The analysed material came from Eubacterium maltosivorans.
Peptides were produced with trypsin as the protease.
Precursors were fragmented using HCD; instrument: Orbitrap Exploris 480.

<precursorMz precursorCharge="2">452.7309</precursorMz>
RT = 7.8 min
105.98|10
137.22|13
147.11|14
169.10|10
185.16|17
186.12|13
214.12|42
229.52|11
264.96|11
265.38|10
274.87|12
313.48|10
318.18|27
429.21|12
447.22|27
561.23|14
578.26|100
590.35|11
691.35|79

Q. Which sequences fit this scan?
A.
#1 GGVIMENGK, probability 99%

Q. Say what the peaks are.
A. 147.11 is y1; 186.12 is a3; 214.12 is b3; 318.18 is y3; 429.21 is y4-18; 447.22 is y4; 561.23 is y5-17; 578.26 is y5; 691.35 is y6

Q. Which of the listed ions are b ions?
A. b3.

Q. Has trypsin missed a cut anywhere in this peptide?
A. None were missed.

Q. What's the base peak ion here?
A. The peak at m/z 578.26 is the ion y5, which here means the last 5 residues (MENGK), charge 1+.

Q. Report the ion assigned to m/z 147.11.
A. Identity of m/z 147.11: y1 - the last residue (K), charge 1+.